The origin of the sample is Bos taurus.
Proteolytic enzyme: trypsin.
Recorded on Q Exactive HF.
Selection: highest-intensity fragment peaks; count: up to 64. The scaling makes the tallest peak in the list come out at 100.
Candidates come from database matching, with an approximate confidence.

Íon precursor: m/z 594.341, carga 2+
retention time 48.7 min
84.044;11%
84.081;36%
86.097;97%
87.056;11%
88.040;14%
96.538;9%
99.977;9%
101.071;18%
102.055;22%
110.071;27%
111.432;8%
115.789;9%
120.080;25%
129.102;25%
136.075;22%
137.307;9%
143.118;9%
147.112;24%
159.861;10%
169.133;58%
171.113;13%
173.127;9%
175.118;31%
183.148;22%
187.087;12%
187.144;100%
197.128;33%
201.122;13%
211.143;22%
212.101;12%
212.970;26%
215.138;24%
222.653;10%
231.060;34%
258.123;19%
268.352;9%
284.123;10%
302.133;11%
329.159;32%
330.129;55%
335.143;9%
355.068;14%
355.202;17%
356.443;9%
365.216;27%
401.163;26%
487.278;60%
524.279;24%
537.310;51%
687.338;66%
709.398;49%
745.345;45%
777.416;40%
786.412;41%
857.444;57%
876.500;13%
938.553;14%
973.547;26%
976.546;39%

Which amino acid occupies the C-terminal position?
K (lysine).

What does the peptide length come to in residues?
Residue count: 11.

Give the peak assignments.
147.112,y1 +K
365.216,y3 +FA
777.416,y7
876.500,y8 +V
973.547,y9 +P
487.278,y9²⁺
215.138,b2 +TL
129.102,y1-H2O
201.122,y2-NH3
197.128,b2-H2O
187.144,a2
84.044,immonium Q-NH3
84.081,immonium K-NH3
86.097,immonium L/I
87.056,immonium N
101.071,immonium Q
120.080,immonium F

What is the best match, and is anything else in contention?
- TLPVNQAVFAK, 99%
Probable second peptide in the scan: DDVAVYYVSR (2+), giving y1 175.118, b2 231.060, b3 330.129, b4 401.163, y4 524.279, y6 786.412, y7 857.444